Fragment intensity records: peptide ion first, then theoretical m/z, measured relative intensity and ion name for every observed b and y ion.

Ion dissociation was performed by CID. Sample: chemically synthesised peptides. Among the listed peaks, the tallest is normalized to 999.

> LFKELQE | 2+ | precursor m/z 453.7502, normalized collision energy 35
  148.0604=160 (y1)
  261.1598=360 (b2)
  276.1190=80 (y2)
  380.2236=170 (b6^2+)
  389.2547=110 (b3)
  397.2082=40 (y6^2+)
  518.2973=90 (b4)
  631.3813=140 (b5)
  646.3406=999 (y5)
  759.4399=480 (b6)
  793.4091=190 (y6)

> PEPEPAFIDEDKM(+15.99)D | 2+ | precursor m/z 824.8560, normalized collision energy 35
  281.0802=70 (y2)
  324.1554=80 (b3)
  409.1751=60 (y3)
  453.1980=10 (b4)
  524.2021=120 (y4)
  598.7606=250 (y10^2+)
  621.2878=30 (b6)
  653.2447=140 (y5)
  663.2819=20 (y11^2+)
  684.8195=20 (b12^2+)
  711.8083=749 (y12^2+)
  758.3372=180 (b13^2+)
  768.3563=999 (b7)
  776.3296=40 (y13^2+)
  881.4404=500 (b8)
  996.4673=20 (b9)
  1028.4241=450 (y8)
  1099.4612=20 (y9)
  1125.5099=10 (b10)
  1196.5140=919 (y10)
  1325.5565=20 (y11)
  1368.6318=10 (b12)
  1422.6094=50 (y12)

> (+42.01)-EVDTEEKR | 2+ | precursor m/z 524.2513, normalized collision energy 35
  175.1190=50 (y1)
  271.1288=30 (b2)
  303.2139=140 (y2)
  331.6770=330 (y5^2+)
  386.1558=40 (b3)
  389.1905=210 (y6^2+)
  432.2565=140 (y3)
  437.1954=20 (b7^2+)
  438.7247=999 (y7^2+)
  487.2035=80 (b4)
  561.2991=140 (y4)
  616.2460=20 (b5)
  662.3468=240 (y5)
  745.2886=20 (b6)
  777.3737=330 (y6)
  873.3836=20 (b7)
  876.4421=110 (y7)

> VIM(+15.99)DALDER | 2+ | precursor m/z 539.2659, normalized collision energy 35
  175.1190=20 (y1)
  213.1598=170 (b2)
  304.1616=300 (y2)
  360.1952=230 (b3)
  419.1885=220 (y3)
  433.1896=480 (y7^2+)
  475.2221=90 (b4)
  489.7317=210 (y8^2+)
  532.2725=220 (y4)
  546.2592=50 (b5)
  603.3097=110 (y5)
  659.3433=140 (b6)
  718.3366=529 (y6)
  774.3702=160 (b7)
  865.3720=999 (y7)
  903.4128=20 (b8)
  978.4561=10 (y8)

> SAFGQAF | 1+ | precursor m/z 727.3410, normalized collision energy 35
  237.1234=10 (y2)
  306.1448=20 (b3)
  363.1663=20 (b4)
  365.1819=40 (y3)
  422.2034=50 (y4)
  491.2249=280 (b5)
  562.2620=999 (b6)
  569.2719=430 (y5)
  640.3090=10 (y6)

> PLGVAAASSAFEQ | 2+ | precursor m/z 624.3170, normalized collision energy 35
  268.1656=29 (b3)
  276.1190=157 (y2)
  367.2340=100 (b4)
  423.1874=271 (y3)
  438.2711=128 (b5)
  494.2245=228 (y4)
  509.3082=471 (b6)
  580.3453=913 (b7)
  581.2566=742 (y5)
  667.3774=471 (b8)
  668.2886=913 (y6)
  739.3257=457 (y7)
  754.4094=200 (b9)
  810.3629=157 (y8)
  825.4465=385 (b10)
  881.4000=143 (y9)
  972.5149=557 (b11)
  980.4683=14 (y10)
  1037.4899=14 (y11)
  1101.5575=999 (b12)

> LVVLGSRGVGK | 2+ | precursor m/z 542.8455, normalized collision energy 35
  204.1343=70 (y2)
  213.1598=380 (b2)
  312.2282=350 (b3)
  330.6930=20 (y7^2+)
  360.2242=50 (y4)
  387.2350=190 (y8^2+)
  425.3122=50 (b4)
  436.7693=959 (y9^2+)
  469.7927=10 (b10^2+)
  482.3337=30 (b5)
  486.3035=220 (y10^2+)
  516.3253=30 (y5)
  603.3573=120 (y6)
  660.3787=999 (y7)
  725.4669=70 (b7)
  773.4628=629 (y8)
  782.4883=20 (b8)
  872.5312=609 (y9)
  881.5567=260 (b9)
  938.5782=90 (b10)
  971.5997=10 (y10)

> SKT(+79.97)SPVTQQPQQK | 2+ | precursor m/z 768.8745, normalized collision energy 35
  216.1343=50 (b2)
  275.1714=60 (y2)
  340.6544=10 (b6^2+)
  397.1483=150 (b3)
  403.2299=20 (y3)
  478.7616=10 (y8^2+)
  484.1803=50 (b4)
  500.2827=869 (y4)
  519.2368=20 (b9^2+)
  527.2880=60 (y9^2+)
  570.8040=40 (y10^2+)
  581.2331=20 (b5)
  628.3413=230 (y5)
  631.7925=10 (b11^2+)
  661.3110=20 (y11^2+)
  680.3015=140 (b6)
  695.8218=180 (b12^2+)
  725.3585=60 (y12^2+)
  756.3999=120 (y6)
  781.3492=10 (b7)
  857.4476=450 (y7)
  909.4077=140 (b8)
  956.5160=60 (y8)
  1037.4663=420 (b9)
  1053.5687=999 (y9)
  1134.5190=10 (b10)
  1140.6007=819 (y10)
  1262.5776=100 (b11)
  1321.6147=120 (y11)
  1390.6362=40 (b12)

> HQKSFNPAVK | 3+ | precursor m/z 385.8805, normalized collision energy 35
  147.1128=240 (y1)
  207.6392=180 (y4^2+)
  241.1295=30 (b4^2+)
  246.1812=80 (y2)
  264.6606=20 (y5^2+)
  266.1248=150 (b2)
  314.6637=100 (b5^2+)
  317.2183=50 (y3)
  338.1949=50 (y6^2+)
  371.6852=100 (b6^2+)
  394.2197=110 (b3)
  414.2711=729 (y4)
  420.2116=60 (b7^2+)
  445.7584=190 (y8^2+)
  455.7301=799 (b8^2+)
  505.2643=999 (b9^2+)
  509.7876=180 (y9^2+)
  528.3140=210 (y5)
  628.3202=70 (b5)
  675.3824=50 (y6)
  742.3631=100 (b6)
  762.4145=80 (y7)
  910.4530=10 (b8)

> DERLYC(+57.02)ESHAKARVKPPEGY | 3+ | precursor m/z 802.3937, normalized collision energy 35
  465.1980=59 (y4)
  483.7029=39 (b7^2+)
  562.2507=490 (y5)
  572.8273=39 (y10^2+)
  595.7484=59 (b9^2+)
  631.2670=59 (b10^2+)
  677.3253=59 (b5)
  690.3457=39 (y6)
  695.3145=39 (b11^2+)
  720.3913=98 (y13^2+)
  730.8330=20 (b12^2+)
  784.9126=470 (y14^2+)
  789.4141=39 (y7)
  808.8835=20 (b13^2+)
  858.4177=39 (b14^2+)
  864.9279=333 (y15^2+)
  922.4652=999 (b15^2+)
  946.4596=59 (y16^2+)
  966.3986=98 (b7)
  970.9916=59 (b16^2+)
  1003.0016=39 (y17^2+)
  1016.5524=39 (y9)
  1053.4305=39 (b8)
  1144.6473=39 (y10)
  1215.6844=20 (y11)

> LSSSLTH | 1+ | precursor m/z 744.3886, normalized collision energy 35
  257.1244=746 (y2)
  288.1554=44 (b3)
  370.2085=176 (y3)
  375.1874=77 (b4)
  457.2405=230 (y4)
  488.2715=274 (b5)
  544.2725=999 (y5)
  589.3192=472 (b6)
  631.3046=187 (y6)

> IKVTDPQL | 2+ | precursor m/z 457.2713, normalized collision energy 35
  132.1019=30 (y1)
  242.1863=150 (b2)
  260.1605=30 (y2)
  341.2547=100 (b3)
  357.2133=999 (y3)
  391.7240=569 (b7^2+)
  400.7292=170 (y7^2+)
  442.3024=539 (b4)
  472.2402=350 (y4)
  557.3293=919 (b5)
  573.2878=50 (y5)
  654.3821=50 (b6)
  672.3563=260 (y6)
  782.4407=380 (b7)
  800.4512=40 (y7)

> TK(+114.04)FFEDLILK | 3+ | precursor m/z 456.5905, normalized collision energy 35
  147.1128=90 (y1)
  172.6001=20 (b2^2+)
  187.1441=10 (y3^2+)
  243.6861=120 (y4^2+)
  246.1343=70 (b3^2+)
  260.1969=280 (y2)
  301.1996=130 (y5^2+)
  319.6685=200 (b4^2+)
  344.1928=350 (b2)
  365.7209=80 (y6^2+)
  373.2809=649 (y3)
  384.1898=719 (b5^2+)
  439.2551=370 (y7^2+)
  441.7032=410 (b6^2+)
  486.3650=320 (y4)
  491.2613=260 (b3)
  498.2453=330 (b7^2+)
  512.7893=689 (y8^2+)
  554.7873=390 (b8^2+)
  601.3920=999 (y5)
  611.3293=170 (b9^2+)
  633.8583=30 (y9^2+)
  638.3297=210 (b4)
  730.4345=360 (y6)
  767.3723=110 (b5)
  877.5029=50 (y7)
  882.3992=130 (b6)
  995.4833=50 (b7)
  1108.5674=20 (b8)

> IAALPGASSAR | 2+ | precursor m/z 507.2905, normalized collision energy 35
  185.1284=70 (b2)
  256.1656=230 (b3)
  323.1694=50 (y7^2+)
  333.1881=20 (y3)
  369.2496=280 (b4)
  379.7114=30 (y8^2+)
  415.2299=20 (y9^2+)
  420.2201=20 (y4)
  450.7485=10 (y10^2+)
  466.3024=10 (b5)
  548.2787=30 (y6)
  594.3610=20 (b7)
  645.3315=999 (y7)
  681.3930=20 (b8)
  758.4155=40 (y8)
  829.4526=130 (y9)
  900.4897=10 (y10)